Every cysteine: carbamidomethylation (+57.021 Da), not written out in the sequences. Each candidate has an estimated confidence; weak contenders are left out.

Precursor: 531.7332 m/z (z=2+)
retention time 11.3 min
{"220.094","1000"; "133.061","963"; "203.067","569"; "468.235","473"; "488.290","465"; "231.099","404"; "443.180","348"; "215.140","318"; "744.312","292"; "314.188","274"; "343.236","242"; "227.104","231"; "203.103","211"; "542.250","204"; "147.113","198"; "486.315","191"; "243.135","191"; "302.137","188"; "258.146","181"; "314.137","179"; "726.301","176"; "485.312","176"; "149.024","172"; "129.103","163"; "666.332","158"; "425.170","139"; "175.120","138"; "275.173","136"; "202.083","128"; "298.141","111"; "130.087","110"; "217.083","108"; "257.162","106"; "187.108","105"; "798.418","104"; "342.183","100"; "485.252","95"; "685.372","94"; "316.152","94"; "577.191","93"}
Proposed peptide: TEAPESEVSN
Posterior probability: 0.99
Mods: none
Molecular formula: C42H67N11O21
Calculated mass: 1061.4513 Da
Error: +0.5 ppm
Explained intensity: 55%
Bonds covered: 5 of 9
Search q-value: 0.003
Protein: Histone-lysine N-methyltransferase SETD5 (SETD5, Q9C0A6)
Peptide ends: one end was not made by the enzyme
Residues whose order the peaks leave open: T1-E2, P4-E7
Labelled peaks: 133.061 -> y1 | 187.108 -> int(VS) | 202.083 -> y2-H2O | 203.067 -> y2-NH3 | 203.103 -> a2 | 217.083 -> int(ES) | 220.094 -> y2 | 227.104 -> int(PE) | 231.099 -> b2 | 298.141 -> int(EAP) | 302.137 -> b3 | 314.137 -> int(PES) | 316.152 -> int(SEV) | 443.180 -> int(PESE) | 542.250 -> int(PESEV) | 726.301 -> b7-H2O | 744.312 -> b7

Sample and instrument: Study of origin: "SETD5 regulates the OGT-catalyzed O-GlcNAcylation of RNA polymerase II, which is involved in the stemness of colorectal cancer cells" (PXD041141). The sample derives from Homo sapiens. Sample conditions: strain: HEK293T; material: cells, anti-FLAG immunoprecipitate (SETD5 gel band); genotype: Flag-SETD5 and OGT overexpression; treatment: Thiamet-G (OGA inhibitor); extract: anti-FLAG immunoprecipitation, in-gel tryptic digest. The protease here was trypsin. Spectra from Orbitrap Fusion Lumos, fragmentation method HCD.